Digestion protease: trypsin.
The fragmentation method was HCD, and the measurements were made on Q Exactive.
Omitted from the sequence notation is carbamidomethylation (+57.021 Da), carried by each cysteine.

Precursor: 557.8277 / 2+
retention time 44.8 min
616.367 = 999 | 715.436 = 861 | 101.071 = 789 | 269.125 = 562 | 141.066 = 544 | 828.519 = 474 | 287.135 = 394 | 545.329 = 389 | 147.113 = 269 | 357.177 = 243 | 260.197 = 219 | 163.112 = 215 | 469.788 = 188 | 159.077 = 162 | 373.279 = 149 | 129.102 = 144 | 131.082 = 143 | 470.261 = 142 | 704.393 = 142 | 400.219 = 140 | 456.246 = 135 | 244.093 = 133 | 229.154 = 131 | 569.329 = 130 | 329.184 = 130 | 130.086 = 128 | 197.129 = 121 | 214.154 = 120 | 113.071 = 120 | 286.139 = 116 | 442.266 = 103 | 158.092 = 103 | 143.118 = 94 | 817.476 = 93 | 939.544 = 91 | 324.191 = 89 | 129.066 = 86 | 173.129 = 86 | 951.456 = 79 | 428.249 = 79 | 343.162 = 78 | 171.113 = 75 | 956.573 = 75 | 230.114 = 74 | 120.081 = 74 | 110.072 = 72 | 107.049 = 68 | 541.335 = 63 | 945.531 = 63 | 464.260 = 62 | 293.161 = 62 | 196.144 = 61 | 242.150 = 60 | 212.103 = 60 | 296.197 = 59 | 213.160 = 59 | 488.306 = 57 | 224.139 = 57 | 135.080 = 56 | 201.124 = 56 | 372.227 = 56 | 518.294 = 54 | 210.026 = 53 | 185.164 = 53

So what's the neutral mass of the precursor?
Using (m/z − 1.00728) × 2, the mass is 1113.641 Da.

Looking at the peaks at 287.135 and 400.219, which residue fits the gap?
The observed gap, 113.084, agrees with the residue mass of leucine or isoleucine (L/I), 113.084.

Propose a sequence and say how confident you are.
GTQLVAGDLIK
Confidence: confident, 99%

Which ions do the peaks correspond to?
y6 616.367
y7 715.436
imm(Q) 101.071
b3-H2O 269.125
b2-H2O 141.066
y8 828.519
b3 287.135
y5 545.329
y1 147.113
AGDL internal 357.177
y2 260.197
y9-H2O++ 469.788
b2 159.077
y3 373.279
y1-H2O 129.102
a2 131.082
b4 400.219
AGD internal 244.093
y1-NH3 130.086
QL-CO internal 214.154
GDL internal 286.139
TQLV internal 442.266
VA-CO internal 143.118
y9-NH3 939.544
AG internal 129.066
VAGD internal 343.162
VA internal 171.113
y9 956.573
TQ internal 230.114
QL internal 242.150
TQ-H2O internal 212.103
LV internal 213.160
y4 488.306
a4 372.227
LV-CO internal 185.164

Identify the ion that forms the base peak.
m/z 616.367 is y6: the last 6 residues (AGDLIK), charge 1+.

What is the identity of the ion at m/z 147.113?
Ion: y1. m/z: 147.113. Corresponds to the last residue (K), charge 1+.

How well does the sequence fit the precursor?
Using the theoretical m/z of 557.8270, one obtains an error of +1.3 ppm.

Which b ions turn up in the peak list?
b2, b3 and b4.